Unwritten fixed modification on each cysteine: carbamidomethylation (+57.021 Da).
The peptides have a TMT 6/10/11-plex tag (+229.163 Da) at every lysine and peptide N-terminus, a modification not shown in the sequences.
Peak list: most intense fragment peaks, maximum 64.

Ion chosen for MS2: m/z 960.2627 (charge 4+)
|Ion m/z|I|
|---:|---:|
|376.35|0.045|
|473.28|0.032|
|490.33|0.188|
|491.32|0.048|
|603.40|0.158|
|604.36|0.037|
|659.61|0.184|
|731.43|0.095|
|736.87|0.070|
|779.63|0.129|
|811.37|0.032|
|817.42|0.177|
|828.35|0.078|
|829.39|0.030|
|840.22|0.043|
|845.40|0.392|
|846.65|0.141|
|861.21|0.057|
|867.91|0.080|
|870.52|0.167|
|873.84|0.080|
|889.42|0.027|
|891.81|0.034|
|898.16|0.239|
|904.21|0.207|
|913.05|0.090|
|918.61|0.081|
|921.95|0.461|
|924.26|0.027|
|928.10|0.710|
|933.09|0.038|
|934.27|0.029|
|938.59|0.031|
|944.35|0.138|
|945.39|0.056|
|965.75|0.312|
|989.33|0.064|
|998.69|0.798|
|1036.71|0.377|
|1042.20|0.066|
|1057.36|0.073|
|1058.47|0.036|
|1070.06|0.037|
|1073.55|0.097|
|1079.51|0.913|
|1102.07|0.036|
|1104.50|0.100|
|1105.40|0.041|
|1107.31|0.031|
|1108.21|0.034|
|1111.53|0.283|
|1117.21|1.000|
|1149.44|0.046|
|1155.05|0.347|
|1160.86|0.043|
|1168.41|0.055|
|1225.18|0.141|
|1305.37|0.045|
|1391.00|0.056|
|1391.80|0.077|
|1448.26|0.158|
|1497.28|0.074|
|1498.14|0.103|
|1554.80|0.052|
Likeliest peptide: EKEKDGETSGSQEDQLCTALVNQLNK, probability 0.99
PTMs: only the fixed ones | Chemical formula: C150[13C]16H277N39[15N]4O57S | Share of listed intensity explained: 73% | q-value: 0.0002 | Source protein: E3 ubiquitin-protein ligase UBR4 (UBR4, Q5T4S7) | Location: 3376-3401 | Protein's organism: Homo sapiens | Observed mass: 3837.022 Da | Order not fixed by the main ion series: E1-D5, G6-S9, G10-S11, Q12-D14, V21-N22
Peak assignments: y1+ 376.35; y2+ 490.33; y3+ 603.40; y4+ 731.43; y6+ 944.35; b5++ 659.61; b9++ 846.65; b11++ 918.61; b14++ 1104.50; b15+++ 779.63; b16++ 1225.18; b17++ 1305.37; b17+++ 870.52; b18+++ 904.21; b19+++ 928.10; b20+++ 965.75; b23+++ 1079.51; b25+++ 1155.05; y8-NH3+ 1111.53; a3+ 817.42; y5+ or b3+ 845.40; y23+++ or b21+++ 998.69; b22+++ or y16-H2O++ 1036.71; b24+++ or y18++ 1117.21; y2+ iso1 491.32; y3+ iso1 604.36; y6+ iso1 945.39

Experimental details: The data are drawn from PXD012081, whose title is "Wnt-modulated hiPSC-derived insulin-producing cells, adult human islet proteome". The sample analysed here came from Homo sapiens. The sample: run type: fraction series; material: hiPSC-derived pancreatic endocrine cells and adult pancreatic islets (mixed in TMT pool); extract: basic pH reversed-phase peptide fraction. The digesting enzyme was trypsin. Fragment spectra were generated by CID and measured on Orbitrap Fusion. Expect fragment mass errors of up to 0.5 m/z.